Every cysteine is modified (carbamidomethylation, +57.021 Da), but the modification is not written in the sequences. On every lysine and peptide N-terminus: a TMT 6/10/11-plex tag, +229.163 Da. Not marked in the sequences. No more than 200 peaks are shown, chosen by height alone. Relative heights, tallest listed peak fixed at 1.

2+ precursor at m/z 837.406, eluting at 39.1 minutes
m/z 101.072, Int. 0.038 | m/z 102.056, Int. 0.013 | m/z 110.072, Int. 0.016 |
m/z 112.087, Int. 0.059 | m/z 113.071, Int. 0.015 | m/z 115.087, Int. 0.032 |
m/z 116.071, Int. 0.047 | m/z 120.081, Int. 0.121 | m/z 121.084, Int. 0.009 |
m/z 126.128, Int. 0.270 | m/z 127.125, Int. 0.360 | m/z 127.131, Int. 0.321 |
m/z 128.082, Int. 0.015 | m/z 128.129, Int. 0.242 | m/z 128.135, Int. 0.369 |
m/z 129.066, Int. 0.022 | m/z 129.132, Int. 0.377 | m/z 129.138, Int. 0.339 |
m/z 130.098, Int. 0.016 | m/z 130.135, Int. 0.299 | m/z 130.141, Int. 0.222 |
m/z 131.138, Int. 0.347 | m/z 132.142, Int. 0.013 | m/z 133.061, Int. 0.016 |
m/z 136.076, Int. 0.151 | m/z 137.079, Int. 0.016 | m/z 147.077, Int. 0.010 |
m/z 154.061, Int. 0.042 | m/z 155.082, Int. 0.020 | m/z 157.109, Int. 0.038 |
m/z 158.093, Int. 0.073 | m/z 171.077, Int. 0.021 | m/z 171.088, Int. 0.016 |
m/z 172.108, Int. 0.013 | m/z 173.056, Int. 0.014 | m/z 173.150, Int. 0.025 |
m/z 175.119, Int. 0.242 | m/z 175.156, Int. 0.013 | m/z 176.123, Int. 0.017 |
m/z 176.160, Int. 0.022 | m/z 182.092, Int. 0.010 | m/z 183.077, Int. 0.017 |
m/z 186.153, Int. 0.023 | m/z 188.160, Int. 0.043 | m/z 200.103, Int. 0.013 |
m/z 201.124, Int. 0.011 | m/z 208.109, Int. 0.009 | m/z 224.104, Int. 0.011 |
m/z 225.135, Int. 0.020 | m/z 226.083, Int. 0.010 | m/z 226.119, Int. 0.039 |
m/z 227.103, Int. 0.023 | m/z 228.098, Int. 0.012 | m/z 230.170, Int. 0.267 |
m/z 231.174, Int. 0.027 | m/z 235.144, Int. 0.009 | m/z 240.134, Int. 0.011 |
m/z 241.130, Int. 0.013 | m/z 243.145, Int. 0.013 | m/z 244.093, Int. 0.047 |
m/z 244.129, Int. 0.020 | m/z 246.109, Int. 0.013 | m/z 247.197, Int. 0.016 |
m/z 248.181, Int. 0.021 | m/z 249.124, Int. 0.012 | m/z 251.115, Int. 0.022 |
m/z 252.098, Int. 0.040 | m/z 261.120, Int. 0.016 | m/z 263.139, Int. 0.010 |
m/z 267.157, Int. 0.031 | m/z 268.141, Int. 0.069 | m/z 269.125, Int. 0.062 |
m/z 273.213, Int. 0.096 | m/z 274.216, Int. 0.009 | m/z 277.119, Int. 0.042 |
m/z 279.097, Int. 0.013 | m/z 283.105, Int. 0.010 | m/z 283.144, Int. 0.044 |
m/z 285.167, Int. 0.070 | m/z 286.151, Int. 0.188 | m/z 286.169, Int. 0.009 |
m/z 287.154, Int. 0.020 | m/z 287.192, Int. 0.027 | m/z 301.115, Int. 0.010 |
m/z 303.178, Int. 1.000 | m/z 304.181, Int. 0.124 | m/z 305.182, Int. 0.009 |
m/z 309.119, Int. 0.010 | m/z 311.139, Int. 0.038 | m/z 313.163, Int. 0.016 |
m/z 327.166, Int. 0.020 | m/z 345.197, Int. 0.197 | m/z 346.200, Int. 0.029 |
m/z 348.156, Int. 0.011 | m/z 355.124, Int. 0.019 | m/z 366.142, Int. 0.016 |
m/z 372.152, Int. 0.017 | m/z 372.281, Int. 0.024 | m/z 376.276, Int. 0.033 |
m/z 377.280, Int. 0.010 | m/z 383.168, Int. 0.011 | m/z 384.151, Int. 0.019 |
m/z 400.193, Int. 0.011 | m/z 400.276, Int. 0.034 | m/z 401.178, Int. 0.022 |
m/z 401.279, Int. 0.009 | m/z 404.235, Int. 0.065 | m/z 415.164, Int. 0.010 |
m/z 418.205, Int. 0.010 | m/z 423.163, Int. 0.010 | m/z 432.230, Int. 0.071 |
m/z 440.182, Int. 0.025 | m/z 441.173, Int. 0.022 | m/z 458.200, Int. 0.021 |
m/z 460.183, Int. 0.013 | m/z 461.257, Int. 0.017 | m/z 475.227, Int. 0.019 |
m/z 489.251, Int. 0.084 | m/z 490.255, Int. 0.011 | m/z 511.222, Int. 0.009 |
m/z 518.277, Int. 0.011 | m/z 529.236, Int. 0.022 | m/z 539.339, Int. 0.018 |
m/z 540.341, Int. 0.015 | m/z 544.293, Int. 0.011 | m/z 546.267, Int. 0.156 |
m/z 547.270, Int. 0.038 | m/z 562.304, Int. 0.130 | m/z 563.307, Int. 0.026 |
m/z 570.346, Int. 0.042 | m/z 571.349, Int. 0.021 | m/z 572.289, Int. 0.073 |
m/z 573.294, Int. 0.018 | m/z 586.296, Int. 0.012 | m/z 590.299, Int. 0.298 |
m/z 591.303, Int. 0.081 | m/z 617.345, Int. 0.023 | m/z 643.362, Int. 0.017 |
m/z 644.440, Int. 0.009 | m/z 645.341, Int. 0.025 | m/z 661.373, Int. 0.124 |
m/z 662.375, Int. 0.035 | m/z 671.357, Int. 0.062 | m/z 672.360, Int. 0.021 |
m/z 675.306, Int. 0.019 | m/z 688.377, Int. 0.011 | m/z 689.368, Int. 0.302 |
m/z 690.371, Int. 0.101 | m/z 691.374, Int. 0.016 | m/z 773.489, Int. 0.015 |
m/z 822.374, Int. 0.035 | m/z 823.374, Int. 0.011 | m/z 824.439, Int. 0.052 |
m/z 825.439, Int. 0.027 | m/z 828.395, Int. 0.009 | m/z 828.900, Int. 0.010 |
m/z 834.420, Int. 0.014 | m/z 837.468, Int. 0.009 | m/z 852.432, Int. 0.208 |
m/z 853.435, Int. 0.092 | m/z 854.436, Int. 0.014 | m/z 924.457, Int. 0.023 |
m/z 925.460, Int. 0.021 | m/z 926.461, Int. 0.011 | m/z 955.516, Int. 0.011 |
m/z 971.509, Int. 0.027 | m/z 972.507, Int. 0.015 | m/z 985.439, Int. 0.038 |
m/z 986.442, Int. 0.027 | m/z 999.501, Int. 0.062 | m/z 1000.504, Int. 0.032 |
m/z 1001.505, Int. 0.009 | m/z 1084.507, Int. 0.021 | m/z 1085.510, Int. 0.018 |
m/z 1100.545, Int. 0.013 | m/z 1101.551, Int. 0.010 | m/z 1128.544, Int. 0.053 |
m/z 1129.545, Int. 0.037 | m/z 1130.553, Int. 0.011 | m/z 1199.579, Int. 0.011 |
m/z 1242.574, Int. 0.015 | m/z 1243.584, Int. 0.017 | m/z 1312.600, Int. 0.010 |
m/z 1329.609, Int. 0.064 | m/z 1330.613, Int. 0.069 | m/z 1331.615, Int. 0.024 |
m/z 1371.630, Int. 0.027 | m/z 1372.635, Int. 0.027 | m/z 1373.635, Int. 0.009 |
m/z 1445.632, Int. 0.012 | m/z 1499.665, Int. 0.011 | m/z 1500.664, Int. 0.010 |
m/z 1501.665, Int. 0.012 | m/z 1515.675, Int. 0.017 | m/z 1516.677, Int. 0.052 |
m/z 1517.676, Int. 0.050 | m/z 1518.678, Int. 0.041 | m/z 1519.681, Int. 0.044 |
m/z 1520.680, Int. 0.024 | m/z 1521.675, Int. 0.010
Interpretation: DSGTVYFEAGDQR - high
Mods: only the fixed ones | Bonds covered: 12 of 12 | Protein match: Obscurin (Obscn, A2AAJ9) | Taxon: Mus musculus
Fragment assignments:
- 175.12: y1
- 303.18: y2
- 418.21: y3
- 475.23: y4
- 546.27: y5
- 675.31: y6
- 822.37: y7
- 985.44: y8
- 1084.51: y9
- 1242.57: y11
- 1329.61: y12
- 345.20: b1
- 432.23: b2
- 489.25: b3
- 590.30: b4
- 689.37: b5
- 852.43: b6
- 999.50: b7
- 1128.54: b8
- 1199.58: b9
- 1371.63: b11
- 157.11: y1-18
- 158.09: y1-17
- 285.17: y2-18
- 286.15: y2-17
- 400.19: y3-18
- 401.18: y3-17
- 458.20: y4-17
- 529.24: y5-17
- 572.29: b4-18
- 671.36: b5-18
- 834.42: b6-18
- 404.24: a2
- 461.26: a3
- 562.30: a4
- 661.37: a5
- 824.44: a6
- 971.51: a7
- 1100.55: a8
- 828.40: p-18^2
- 129.07: int(AG)
- 173.06: int(GD)
- 201.12: int(TV)
- 228.10: int(SGT-18)
- 235.14: int(VY-28)
- 244.09: int(DQ)
- 246.11: int(SGT)
- 249.12: int(FE-28)
- 263.14: int(VY)
- 277.12: int(FE)
- 283.14: int(YF-28)
- 301.12: int(GDQ)
- 311.14: int(YF)
- 348.16: int(FEA)
- 372.15: int(AGDQ)
- 440.18: int(YFE)
- 511.22: int(YFEA)
- 101.07: imm(Q)
- 102.06: imm(E)
- 112.09: imm(R-17)
- 120.08: imm(F)
- 136.08: imm(Y)
- 230.17: tag ion
- 126.13: tag reporter
- 127.13: tag reporter
- 127.13: tag reporter
- 128.13: tag reporter
- 128.14: tag reporter
- 129.13: tag reporter
- 129.14: tag reporter
- 130.14: tag reporter
- 130.14: tag reporter
- 131.14: tag reporter
- 121.08: imm(F)+i
- 132.14: tag reporter+i
- 137.08: imm(Y)+i
- 176.12: y1+i
- 231.17: tag ion+i
- 286.17: y2-18+i
- 287.15: y2-17+i
- 304.18: y2+i
- 305.18: y2+2i
- 346.20: b1+i
- 490.26: b3+i
- 547.27: y5+i
- 563.31: a4+i
- 573.29: b4-18+i
- 591.30: b4+i
- 662.38: a5+i
- 672.36: b5-18+i
- 690.37: b5+i
- 691.37: b5+2i
- 823.37: y7+i
- 825.44: a6+i
- 828.90: p-18^2+i
- 853.44: b6+i
- 854.44: b6+2i
- 972.51: a7+i
- 986.44: y8+i
- 1000.50: b7+i
- 1001.51: b7+2i
- 1085.51: y9+i
- 1101.55: a8+i
- 1129.55: b8+i
- 1130.55: b8+2i
- 1243.58: y11+i
- 1330.61: y12+i
- 1331.62: y12+2i
- 1372.64: b11+i
- 1373.64: b11+2i

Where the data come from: Source organism: Mus musculus. Enzyme: trypsin. The measurements were made on Q Exactive HF.